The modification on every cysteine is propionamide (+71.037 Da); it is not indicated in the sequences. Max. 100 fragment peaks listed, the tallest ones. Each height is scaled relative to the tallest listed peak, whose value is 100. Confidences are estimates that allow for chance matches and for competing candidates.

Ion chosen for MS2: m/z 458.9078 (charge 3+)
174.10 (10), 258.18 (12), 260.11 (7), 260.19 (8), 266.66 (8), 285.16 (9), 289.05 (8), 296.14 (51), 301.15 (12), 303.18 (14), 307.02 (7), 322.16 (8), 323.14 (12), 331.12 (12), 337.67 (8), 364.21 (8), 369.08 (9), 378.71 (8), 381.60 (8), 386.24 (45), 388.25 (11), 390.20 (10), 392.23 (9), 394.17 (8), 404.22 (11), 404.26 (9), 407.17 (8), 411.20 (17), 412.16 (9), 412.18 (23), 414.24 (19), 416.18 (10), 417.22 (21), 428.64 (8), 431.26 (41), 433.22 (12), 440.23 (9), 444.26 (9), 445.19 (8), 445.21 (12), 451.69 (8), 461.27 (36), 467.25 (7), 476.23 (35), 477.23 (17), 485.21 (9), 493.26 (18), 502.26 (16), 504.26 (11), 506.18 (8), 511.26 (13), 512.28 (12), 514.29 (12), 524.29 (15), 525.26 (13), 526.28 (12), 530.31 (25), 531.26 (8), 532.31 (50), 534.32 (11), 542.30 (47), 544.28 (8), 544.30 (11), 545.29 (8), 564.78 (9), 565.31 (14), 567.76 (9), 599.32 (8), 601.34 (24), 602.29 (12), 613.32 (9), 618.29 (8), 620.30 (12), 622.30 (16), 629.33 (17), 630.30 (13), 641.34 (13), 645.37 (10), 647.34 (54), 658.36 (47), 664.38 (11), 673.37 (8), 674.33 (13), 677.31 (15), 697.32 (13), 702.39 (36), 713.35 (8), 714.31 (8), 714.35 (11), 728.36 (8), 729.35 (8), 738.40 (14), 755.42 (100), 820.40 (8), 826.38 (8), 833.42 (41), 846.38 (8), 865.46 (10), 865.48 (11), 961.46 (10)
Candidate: KGDLQWN[Deamidated]AGEKK
ID confidence: 99%
Error: +5.6 ppm
Matched intensity: 29%
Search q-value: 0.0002
Protein match: Clathrin coat assembly protein AP180 (SNAP91, O60641)
Location: 777-788
Neutral mass: 1373.702 Da
Stretches of unproven order: K1-D3, E10-K12
Assignments: 258.18 = y2-NH3 | 266.66 = y5++ | 301.15 = b3 | 386.24 = y3-H2O | 404.26 = y3 | 414.24 = b4 | 461.27 = y4 | 477.23 = b9-H2O++ | 514.29 = y5-H2O | 524.29 = b5-H2O | 525.26 = b5-NH3 | 532.31 = y5 | 542.30 = b5 | 629.33 = y6-H2O | 630.30 = y6-NH3 | 647.34 = y6 | 728.36 = b6 | 826.38 = b7-NH3 | 833.42 = y7 | 961.46 = y8

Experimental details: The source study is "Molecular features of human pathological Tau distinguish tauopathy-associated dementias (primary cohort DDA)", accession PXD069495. The sample was obtained from Homo sapiens. The sample: material: cerebral cortex; clinical group: Alzheimer disease; extract: sarkosyl-insoluble fraction. Cleavage enzyme: trypsin. Note that the instrument was timsTOF Pro.